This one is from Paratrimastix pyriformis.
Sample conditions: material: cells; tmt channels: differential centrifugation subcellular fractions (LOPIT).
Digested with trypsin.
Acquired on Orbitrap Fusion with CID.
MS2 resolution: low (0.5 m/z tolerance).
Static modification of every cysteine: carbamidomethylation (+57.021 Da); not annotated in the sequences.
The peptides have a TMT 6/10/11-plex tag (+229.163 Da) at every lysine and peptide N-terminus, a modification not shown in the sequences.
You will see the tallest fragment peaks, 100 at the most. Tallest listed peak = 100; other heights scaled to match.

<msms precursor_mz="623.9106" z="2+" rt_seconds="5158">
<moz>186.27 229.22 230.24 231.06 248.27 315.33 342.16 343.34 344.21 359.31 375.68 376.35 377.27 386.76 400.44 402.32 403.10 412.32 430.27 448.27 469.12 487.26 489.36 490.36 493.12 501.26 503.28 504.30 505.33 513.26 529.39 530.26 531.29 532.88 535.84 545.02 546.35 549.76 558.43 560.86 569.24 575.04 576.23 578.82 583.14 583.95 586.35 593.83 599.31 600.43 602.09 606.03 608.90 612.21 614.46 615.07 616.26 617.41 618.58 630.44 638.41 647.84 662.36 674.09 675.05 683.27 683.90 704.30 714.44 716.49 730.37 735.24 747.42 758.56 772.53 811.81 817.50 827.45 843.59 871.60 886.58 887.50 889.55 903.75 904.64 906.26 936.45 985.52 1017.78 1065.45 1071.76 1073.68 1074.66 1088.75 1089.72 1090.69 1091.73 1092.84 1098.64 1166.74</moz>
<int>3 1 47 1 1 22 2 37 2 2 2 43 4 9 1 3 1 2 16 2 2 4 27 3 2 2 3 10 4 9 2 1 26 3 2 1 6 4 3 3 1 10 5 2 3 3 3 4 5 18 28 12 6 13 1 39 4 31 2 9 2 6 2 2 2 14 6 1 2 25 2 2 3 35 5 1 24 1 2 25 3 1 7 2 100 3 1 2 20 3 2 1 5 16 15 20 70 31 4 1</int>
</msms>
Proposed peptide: ISTVQLK
Probability correct: 99%
Also possible: none
Mods: only the fixed ones
Chemical formula: C51[13C]8H105N11[15N]2O15
Calculated monoisotopic mass: 1245.8062 Da
Share of listed intensity explained: 51%
Bonds covered: 6 of 6
Source protein: Acetyl-CoA synthetase (PAPYR_6378, A0ABQ8UIG0)
Interpreted peaks: 315.33 -> a1; 343.34 -> b1; 376.35 -> y1; 377.27 -> y1+i; 402.32 -> a2; 412.32 -> b2-H2O; 430.27 -> b2; 489.36 -> y2; 490.36 -> y2+i; 503.28 -> a3; 513.26 -> b3-H2O; 531.29 -> b3; 600.43 -> y3-NH3; 615.07 -> precursor-H2O²⁺; 617.41 -> y3; 618.58 -> y3+i; 630.44 -> b4; 716.49 -> y4; 758.56 -> b5; 817.50 -> y5; 843.59 -> a6; 871.60 -> b6; 886.58 -> y6-H2O; 904.64 -> y6